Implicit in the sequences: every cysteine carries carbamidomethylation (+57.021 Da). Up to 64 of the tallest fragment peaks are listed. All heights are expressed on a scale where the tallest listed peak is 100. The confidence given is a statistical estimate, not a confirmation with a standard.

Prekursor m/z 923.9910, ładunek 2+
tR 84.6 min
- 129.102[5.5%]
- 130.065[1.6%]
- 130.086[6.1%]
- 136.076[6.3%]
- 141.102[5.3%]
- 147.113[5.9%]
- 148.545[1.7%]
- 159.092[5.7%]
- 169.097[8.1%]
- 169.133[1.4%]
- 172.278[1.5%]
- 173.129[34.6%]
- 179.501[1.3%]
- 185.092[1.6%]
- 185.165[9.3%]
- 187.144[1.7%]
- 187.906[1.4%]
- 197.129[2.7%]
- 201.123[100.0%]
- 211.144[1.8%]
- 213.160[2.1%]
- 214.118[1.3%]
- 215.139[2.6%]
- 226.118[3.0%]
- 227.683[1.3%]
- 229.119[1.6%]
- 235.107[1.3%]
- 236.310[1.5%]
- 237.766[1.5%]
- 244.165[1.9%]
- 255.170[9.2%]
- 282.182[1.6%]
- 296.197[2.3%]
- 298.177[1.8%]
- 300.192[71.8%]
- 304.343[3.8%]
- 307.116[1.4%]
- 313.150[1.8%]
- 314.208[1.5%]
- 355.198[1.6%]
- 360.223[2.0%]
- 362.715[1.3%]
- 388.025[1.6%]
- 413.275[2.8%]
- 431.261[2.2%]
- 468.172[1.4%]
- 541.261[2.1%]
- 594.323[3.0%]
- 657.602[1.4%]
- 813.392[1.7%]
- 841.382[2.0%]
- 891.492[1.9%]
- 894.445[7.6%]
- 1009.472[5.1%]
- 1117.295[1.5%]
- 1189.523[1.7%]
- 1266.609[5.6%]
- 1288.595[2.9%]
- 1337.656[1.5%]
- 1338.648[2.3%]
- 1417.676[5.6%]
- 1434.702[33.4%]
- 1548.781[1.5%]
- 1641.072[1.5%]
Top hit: TVVIPAGSLDNWYANVK (near certain)
Cleavages seen: 11 of 16 | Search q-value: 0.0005
Peaks accounted for:
mz,ion
147.11,y1
360.22,y3
431.26,y4
594.32,y5
894.45,y7
1009.47,y8
1266.61,y11
1337.66,y12
1434.70,y13
201.12,b2
300.19,b3
413.28,b4
129.10,y1-H2O
130.09,y1-NH3
1417.68,y13-NH3
282.18,b3-H2O
173.13,a2
141.10,int(PA-CO)
169.10,int(PA)
185.17,int(VI-CO)
211.14,int(IP)
213.16,int(VI)
214.12,int(NV)
226.12,int(PAG)
229.12,int(LD)
235.11,int(YA)
313.15,int(PAGS)
541.26,int(PAGSLD)
136.08,immonium Y
159.09,immonium W
1338.65,y12+i

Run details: Proteins were digested with trypsin. The mass spectrometer used for acquisition was Q Exactive.